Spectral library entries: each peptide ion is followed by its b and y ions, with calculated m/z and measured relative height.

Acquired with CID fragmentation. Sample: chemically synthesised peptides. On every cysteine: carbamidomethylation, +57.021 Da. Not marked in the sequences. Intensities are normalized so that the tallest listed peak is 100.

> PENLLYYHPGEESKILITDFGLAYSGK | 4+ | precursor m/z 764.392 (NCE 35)
227.103	7	b2
291.166	6	y3
341.146	20	b3
348.190	2	y7^2
421.724	2	y8^2
454.230	25	y4
479.237	1	y9^2
509.292	2	y14^3
515.753	22	b8^2
525.267	17	y5
529.761	2	y10^2
538.303	4	y15^3
553.267	3	b14^3
564.280	3	b9^2
567.314	12	b5
581.317	5	y16^3
586.303	5	y11^2
590.961	7	b15^3
592.790	8	b10^2
624.331	4	y17^3
628.656	23	b16^3
638.351	13	y6
642.845	5	y12^2
657.312	42	b11^2
666.351	24	b17^3
675.690	35	y19^3
695.372	46	y7
699.387	8	y13^2
721.833	21	b12^2
730.377	15	b6
738.376	43	b19^3
775.730	5	y21^3
787.398	2	b20^3
806.951	13	y15^2
829.396	34	b14^2
842.441	41	y8
844.100	17	b22^3
867.779	36	y23^3
871.472	5	y16^2
885.938	29	b15^2
893.440	14	b7
905.474	19	y24^3
942.481	12	b16^2
943.488	69	y25^3
951.144	9	b25^3
957.468	39	y9
964.504	10	y18^2
986.503	16	y26^3
999.023	6	b17^2
1013.031	100	y19^2
1030.499	25	b8
1049.546	5	b18^2
1058.515	81	y10
1081.560	9	y20^2
1107.060	5	b19^2
1163.092	10	y21^2
1171.599	31	y11
1180.594	2	b20^2
1184.573	2	b10
1209.105	5	b21^2
1244.623	11	y22^2
1265.647	2	b22^2
1284.683	14	y12
1301.165	4	y23^2
1382.697	2	b24^2
1397.767	4	y13

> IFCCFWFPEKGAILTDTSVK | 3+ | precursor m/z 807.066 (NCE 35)
261.160	2	b2
421.190	4	b3
434.261	4	y4
502.785	2	y10^2
549.288	3	y5
566.832	6	y11^2
581.221	1	b4
631.354	1	y12^2
650.336	13	y6
679.880	50	y13^2
728.289	3	b5
736.828	3	b11^2
753.414	36	y14^2
763.420	22	y7
772.347	7	b12^2
828.889	8	b13^2
846.454	17	y15^2
876.504	13	y8
885.431	5	b14^2
914.369	10	b6
919.988	17	y16^2
947.541	2	y9
993.468	2	b16^2
1000.003	34	y17^2
1004.562	7	y10
1043.992	2	b17^2
1061.437	14	b7
1080.019	100	y18^2
1153.553	13	y19^2
1358.753	1	y13

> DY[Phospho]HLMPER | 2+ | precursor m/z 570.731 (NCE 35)
175.119	7	y1
266.631	3	y4^2
304.162	1	y2
359.064	3	b2
391.703	27	y6^2
401.214	100	y3
496.123	24	b3
513.217	32	y7^2
532.255	48	y4
609.207	37	b4
645.339	26	y5
740.247	70	b5
782.398	10	y6
966.343	12	b7

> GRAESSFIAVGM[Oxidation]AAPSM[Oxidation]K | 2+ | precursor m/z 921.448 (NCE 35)
414.210	40	b4
478.233	40	y4
549.270	10	y5
824.364	40	y8
848.426	50	b8
994.470	20	y10
1018.532	80	b10
1293.626	20	b13
1364.663	100	b14

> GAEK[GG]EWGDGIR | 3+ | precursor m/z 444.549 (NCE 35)
129.066	5	b2
173.116	2	y3^2
175.119	5	y1
230.629	2	y4^2
250.627	5	b4^2
258.108	5	b3
259.140	4	y5^2
288.203	2	y2
315.148	8	b5^2
345.224	26	y3
352.180	48	y6^2
408.188	58	b6^2
416.701	10	y7^2
436.698	17	b7^2
460.251	30	y4
494.212	8	b8^2
500.246	12	b4
517.273	88	y5
537.770	45	y8^2
579.265	6	b10^2
602.291	100	y9^2
629.289	30	b5
637.810	1	y10^2
703.352	11	y6
815.368	5	b6
832.395	1	y7
872.390	2	b7

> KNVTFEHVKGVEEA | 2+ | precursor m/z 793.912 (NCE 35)
342.214	5	b3
348.140	3	y3
428.719	2	b7^2
443.261	5	b4
504.230	3	y5
542.301	4	b9^2
570.812	6	b10^2
590.330	17	b5
620.346	24	b11^2
623.309	3	y11^2
632.325	40	y6
672.843	5	y12^2
684.867	67	b12^2
719.372	19	b6
729.865	49	y13^2
731.393	24	y7
749.388	100	b13^2
856.431	18	b7
868.452	27	y8
955.500	50	b8
997.495	17	y9
1083.595	37	b9
1140.616	3	b10
1144.563	15	y10
1239.684	26	b11
1245.611	19	y11
1344.679	9	y12
1368.727	2	b12
1458.722	6	y13

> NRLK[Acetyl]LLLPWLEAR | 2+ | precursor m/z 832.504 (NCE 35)
246.156	26	y2
271.151	3	b2
375.199	3	y3
384.235	2	b3
390.758	1	b6^2
442.753	2	y7^2
488.283	7	y4
495.827	4	b8^2
499.295	1	y8^2
554.341	6	b4
555.837	4	y9^2
588.866	11	b9^2
645.408	12	b10^2
667.425	29	b5
674.362	10	y5
697.432	46	y11^2
745.448	7	b12^2
771.415	98	y6
775.482	15	y12^2
780.509	28	b6
884.499	52	y7
893.593	100	b7
990.646	4	b8
997.583	53	y8
1110.667	37	y9
1176.725	22	b9
1280.772	23	y10
1289.809	20	b10
1393.857	37	y11
1418.852	79	b11
1489.889	39	b12

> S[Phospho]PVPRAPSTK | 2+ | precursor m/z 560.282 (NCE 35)
248.160	3	y2
265.058	1	b2
364.127	9	b3
378.722	6	y7^2
428.256	23	y8^2
432.245	4	y4
436.705	1	b8^2
476.782	100	y9^2
487.229	1	b9^2
503.282	29	y5
617.281	2	b5
688.318	2	b6
756.436	34	y7
973.450	2	b9

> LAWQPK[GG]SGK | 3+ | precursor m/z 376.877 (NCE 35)
147.113	1	y1
185.128	27	b2
204.134	7	y2
291.166	34	y3
315.682	80	y5^2
371.208	4	b3
419.732	6	b6^2
472.751	100	y7^2
499.266	21	b4
508.270	57	y8^2
533.304	3	y4
596.319	1	b5
630.357	34	y5
758.416	1	y6

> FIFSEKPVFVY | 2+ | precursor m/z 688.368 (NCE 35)
261.160	19	b2
281.150	19	y2
408.228	9	b3
428.218	5	y3
474.763	1	b8^2
495.260	4	b4
548.297	22	b9^2
558.292	7	y9^2
597.832	100	b10^2
624.303	42	b5
752.398	25	b6
881.477	7	y7
948.519	18	b8
968.509	16	y8
1095.587	71	b9
1115.577	46	y9
1194.656	39	b10